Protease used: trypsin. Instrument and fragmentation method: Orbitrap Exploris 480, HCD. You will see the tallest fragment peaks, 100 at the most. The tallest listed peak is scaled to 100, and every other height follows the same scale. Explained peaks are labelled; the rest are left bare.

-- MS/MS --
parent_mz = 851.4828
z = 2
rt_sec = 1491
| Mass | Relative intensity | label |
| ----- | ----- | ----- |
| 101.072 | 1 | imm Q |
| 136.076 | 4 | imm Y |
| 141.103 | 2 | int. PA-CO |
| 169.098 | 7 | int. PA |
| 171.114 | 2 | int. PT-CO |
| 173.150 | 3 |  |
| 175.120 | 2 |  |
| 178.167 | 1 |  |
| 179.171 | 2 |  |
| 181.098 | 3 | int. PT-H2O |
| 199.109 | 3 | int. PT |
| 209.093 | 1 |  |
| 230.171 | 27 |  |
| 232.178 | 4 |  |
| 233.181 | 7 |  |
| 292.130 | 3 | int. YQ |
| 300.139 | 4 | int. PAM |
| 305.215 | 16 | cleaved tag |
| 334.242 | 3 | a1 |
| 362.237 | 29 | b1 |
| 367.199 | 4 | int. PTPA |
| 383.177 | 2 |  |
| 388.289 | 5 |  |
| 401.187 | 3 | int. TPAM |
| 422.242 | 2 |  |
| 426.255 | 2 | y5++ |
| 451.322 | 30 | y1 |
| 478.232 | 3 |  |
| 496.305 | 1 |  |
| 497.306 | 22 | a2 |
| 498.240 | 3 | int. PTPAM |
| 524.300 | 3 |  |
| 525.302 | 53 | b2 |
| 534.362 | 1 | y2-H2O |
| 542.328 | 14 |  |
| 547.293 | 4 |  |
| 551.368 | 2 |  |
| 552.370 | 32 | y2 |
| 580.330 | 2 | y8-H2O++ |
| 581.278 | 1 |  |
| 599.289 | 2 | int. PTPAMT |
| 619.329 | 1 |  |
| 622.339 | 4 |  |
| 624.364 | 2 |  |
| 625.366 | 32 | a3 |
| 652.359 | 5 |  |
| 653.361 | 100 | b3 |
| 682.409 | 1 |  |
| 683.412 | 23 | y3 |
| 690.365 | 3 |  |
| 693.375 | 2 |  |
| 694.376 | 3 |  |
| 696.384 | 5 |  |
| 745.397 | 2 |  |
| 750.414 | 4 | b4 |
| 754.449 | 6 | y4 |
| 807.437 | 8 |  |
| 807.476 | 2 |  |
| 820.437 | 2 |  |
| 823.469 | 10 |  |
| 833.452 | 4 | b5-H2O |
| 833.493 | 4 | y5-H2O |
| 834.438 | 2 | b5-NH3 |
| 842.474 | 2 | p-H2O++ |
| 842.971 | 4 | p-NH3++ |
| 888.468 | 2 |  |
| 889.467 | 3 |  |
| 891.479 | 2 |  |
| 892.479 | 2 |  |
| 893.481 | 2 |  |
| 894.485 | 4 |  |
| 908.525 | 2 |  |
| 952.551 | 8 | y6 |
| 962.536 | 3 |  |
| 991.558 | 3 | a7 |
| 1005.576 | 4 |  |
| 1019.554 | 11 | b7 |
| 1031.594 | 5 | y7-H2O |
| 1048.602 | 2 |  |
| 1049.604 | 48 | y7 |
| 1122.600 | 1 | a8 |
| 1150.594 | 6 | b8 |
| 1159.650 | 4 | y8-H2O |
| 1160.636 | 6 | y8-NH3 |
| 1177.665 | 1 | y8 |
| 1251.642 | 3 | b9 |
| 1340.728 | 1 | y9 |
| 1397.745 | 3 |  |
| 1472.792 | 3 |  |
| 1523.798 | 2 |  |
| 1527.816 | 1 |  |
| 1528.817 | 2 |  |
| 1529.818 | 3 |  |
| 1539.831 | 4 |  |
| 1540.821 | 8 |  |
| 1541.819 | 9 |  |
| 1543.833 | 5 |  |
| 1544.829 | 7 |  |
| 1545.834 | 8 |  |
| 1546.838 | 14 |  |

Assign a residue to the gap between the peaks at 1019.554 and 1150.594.
Difference 131.040, in line with methionine (M) (residue mass 131.040).

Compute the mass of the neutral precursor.
Using (m/z − 1.00728) × 2, the mass is 1700.951 Da.

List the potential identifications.
(tmtpro)-GYQPTPAMTK(tmtpro)
Chance of being right: 99%
Could also be: none

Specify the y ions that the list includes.
y1, y2, y3, y4, y5, y6, y7, y8 and y9.

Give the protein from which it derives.
Epidermal growth factor receptor kinase substrate 8-like protein 2 (Eps8l2, Q99K30), residues 489 to 498.